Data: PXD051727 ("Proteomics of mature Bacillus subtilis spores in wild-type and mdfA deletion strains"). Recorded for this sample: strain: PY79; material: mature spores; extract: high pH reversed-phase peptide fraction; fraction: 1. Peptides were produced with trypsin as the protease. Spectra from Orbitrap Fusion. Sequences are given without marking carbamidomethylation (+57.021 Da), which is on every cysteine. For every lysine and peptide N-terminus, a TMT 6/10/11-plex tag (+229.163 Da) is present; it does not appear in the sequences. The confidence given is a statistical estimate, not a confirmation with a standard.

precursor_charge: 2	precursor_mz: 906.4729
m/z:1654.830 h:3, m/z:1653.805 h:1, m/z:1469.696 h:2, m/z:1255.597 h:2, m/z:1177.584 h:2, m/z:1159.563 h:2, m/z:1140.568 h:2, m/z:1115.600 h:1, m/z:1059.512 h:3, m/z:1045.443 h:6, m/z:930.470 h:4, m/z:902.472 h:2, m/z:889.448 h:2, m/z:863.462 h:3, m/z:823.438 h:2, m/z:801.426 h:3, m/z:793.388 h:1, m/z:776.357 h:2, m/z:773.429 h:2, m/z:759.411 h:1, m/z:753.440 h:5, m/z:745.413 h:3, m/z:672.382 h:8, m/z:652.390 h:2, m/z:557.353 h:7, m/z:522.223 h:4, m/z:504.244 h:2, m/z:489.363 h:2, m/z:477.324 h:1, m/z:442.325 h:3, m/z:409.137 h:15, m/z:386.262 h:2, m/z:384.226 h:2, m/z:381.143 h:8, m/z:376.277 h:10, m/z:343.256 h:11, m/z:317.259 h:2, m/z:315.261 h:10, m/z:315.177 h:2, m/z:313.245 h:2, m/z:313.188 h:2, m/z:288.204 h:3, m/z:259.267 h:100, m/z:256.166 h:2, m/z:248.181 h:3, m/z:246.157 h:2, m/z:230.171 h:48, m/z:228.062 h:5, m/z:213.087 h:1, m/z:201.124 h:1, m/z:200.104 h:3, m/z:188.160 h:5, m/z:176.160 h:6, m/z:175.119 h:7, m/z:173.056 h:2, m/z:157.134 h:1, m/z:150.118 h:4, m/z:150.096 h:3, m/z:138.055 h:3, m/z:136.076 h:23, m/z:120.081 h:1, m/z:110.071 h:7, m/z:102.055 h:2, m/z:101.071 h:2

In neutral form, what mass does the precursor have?
First m/z − 1.00728, then × 2: 1810.931 Da.

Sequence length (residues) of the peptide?
A total of 11 residues.

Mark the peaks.
102.055 [imm(E)], 120.081 [imm(F)], 230.171 [cleaved tag], 315.261 [a(1)], 343.256 [b(1)], 442.325 [b(2)], 557.353 [b(3)], 652.390 [y(3)], 672.382 [b(4)], 753.440 [y(4)], 759.411 [b(9)++], 773.429 [a(5)], 801.426 [b(5)], 902.472 [a(6)], 930.470 [b(6)], 1059.512 [b(7)], 1140.568 [y(7)], 1255.597 [y(8)], 1469.696 [y(10)]

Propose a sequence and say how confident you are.
IVDDEEETKFE
Probability: 0.99

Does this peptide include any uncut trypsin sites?
Cleavage did not occur after K9; the total is 1.

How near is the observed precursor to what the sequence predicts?
That is an error of +3.9 ppm, since the calculated m/z is 906.4694.